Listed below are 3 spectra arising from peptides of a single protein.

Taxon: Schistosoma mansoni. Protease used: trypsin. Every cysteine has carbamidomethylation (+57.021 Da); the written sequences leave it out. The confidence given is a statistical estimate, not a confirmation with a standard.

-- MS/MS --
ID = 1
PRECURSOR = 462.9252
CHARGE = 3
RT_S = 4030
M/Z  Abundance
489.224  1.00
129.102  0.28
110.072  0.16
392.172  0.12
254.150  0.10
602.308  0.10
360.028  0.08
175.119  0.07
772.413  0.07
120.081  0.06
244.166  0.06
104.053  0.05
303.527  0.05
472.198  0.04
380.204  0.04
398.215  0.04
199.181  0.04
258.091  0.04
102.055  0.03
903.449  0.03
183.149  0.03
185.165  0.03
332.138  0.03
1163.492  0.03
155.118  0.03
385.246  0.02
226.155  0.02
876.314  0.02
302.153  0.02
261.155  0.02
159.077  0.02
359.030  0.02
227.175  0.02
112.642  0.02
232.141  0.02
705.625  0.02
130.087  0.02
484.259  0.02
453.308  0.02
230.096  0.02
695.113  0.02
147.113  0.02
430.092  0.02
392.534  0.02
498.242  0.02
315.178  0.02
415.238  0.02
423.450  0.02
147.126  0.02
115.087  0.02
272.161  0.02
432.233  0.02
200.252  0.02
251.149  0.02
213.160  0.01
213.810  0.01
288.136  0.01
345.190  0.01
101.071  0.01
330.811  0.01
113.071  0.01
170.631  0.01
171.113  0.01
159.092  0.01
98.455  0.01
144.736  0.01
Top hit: ASLIVMGLLPCGR
Confidence in the match: 0.99
Assigned peaks: imm M at 104.05 | b2 at 159.08 | int(GL) at 171.11 | y1 at 175.12 | int(IV-CO) at 185.17 | int(LI-CO) at 199.18 | int(IV) at 213.16 | int(LI) at 227.18 | int(PC-CO) at 230.10 | y2 at 232.14 | a3 at 244.17 | b3-H2O at 254.15 | int(PC) at 258.09 | b3 at 272.16 | int(VMG) at 288.14 | int(MGL) at 302.15 | b4 at 385.25 | y3 at 392.17 | int(MGLL) at 415.24 | y4-NH3 at 472.20 | int(LLPC) at 484.26 | y4 at 489.22 | y5 at 602.31 | y7 at 772.41 | y8 at 903.45

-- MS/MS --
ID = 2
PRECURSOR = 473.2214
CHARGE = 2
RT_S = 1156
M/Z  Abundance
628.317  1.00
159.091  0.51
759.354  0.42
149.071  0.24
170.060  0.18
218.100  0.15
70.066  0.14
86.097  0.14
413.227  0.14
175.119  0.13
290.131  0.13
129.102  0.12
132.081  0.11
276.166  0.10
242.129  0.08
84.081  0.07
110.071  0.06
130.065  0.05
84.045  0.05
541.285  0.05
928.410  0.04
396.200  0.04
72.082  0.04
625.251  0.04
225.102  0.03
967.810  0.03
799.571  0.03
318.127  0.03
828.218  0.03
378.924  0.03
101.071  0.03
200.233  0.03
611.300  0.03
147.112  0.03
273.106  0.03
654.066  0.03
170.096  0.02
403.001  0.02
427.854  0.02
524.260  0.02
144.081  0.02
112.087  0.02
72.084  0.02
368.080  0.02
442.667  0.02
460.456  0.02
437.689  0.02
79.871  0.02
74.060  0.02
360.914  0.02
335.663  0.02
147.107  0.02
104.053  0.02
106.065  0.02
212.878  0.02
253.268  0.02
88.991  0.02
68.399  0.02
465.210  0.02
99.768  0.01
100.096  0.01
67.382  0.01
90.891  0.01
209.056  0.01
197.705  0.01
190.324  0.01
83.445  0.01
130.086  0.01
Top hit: WMSQHTR
Confidence in the match: 0.99
Assigned peaks: imm T at 74.06 | imm Q-NH3 at 84.05 | imm Q at 101.07 | imm M at 104.05 | imm H at 110.07 | imm R-NH3 at 112.09 | imm W at 159.09 | y1 at 175.12 | y2 at 276.17 | a2 at 290.13 | b2 at 318.13 | y3-NH3 at 396.20 | y3 at 413.23 | y4-NH3 at 524.26 | y4 at 541.29 | y5 at 628.32 | y6 at 759.35

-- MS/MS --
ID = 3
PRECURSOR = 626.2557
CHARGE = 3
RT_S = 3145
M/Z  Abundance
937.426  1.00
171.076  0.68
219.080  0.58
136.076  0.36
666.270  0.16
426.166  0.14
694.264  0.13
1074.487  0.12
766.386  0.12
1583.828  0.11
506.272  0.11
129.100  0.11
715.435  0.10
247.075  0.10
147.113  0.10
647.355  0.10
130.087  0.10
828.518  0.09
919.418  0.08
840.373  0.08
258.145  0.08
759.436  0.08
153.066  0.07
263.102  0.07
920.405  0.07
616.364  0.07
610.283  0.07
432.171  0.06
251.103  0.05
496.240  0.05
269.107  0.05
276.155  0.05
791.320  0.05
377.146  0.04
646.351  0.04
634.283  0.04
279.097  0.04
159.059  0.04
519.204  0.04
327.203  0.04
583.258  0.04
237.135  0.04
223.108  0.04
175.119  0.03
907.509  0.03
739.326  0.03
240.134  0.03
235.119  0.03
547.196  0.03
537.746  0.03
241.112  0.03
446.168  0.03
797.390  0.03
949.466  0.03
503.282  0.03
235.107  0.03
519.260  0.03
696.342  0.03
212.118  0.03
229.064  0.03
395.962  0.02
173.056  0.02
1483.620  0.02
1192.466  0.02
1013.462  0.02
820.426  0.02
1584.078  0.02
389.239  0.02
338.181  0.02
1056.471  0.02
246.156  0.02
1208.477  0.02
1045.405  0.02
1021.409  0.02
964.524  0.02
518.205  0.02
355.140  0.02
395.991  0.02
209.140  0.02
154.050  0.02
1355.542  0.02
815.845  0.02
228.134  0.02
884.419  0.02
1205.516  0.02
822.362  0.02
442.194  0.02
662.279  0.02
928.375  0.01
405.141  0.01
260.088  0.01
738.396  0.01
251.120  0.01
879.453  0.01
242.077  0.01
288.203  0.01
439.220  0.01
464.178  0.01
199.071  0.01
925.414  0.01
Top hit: DMFDYMHPTENGYEK
Confidence in the match: 0.99
Assigned peaks: y1-NH3 at 130.09 | imm Y at 136.08 | y1 at 147.11 | a2 at 219.08 | b2-H2O at 229.06 | int(FD-CO) at 235.11 | int(HP) at 235.12 | int(MH-CO) at 241.11 | b2 at 247.08 | int(DY-CO) at 251.10 | y2-H2O at 258.15 | int(FD) at 263.10 | int(MH) at 269.11 | y2 at 276.16 | int(DY) at 279.10 | int(FDY) at 426.17 | int(YMH) at 432.17 | y3 at 439.22 | int(PTEN) at 442.19 | int(ENGY) at 464.18 | y4 at 496.24 | y9++ at 537.75 | int(DYMH) at 547.20 | y5 at 610.28 | int(PTENGY) at 662.28 | y6 at 739.33 | y13++ at 815.85 | y7-H2O at 822.36 | y7 at 840.37 | y8-H2O at 919.42 | y8-NH3 at 920.41 | y8 at 937.43 | y9-H2O at 1056.47 | y9 at 1074.49 | y10 at 1205.52 | y12 at 1483.62
Apparently also in the isolation window: GDSYIVLNIEK, charge 2, m/z 625.84; its peaks: b2 at 173.06 | b3 at 260.09 | y3 at 389.24 | y4 at 503.28 | y5 at 616.36 | y6 at 715.44 | y7 at 828.52

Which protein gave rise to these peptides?
Putative platelet-activating factor acetylhydrolase ib (A0A3Q0KHP9).

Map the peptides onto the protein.
WMSQHTR (18-24), ASLIVMGLLPCGR (126-138), DMFDYMHPTENGYEK (185-199).

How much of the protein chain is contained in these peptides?
That is 35 of 228 residues, so 15%.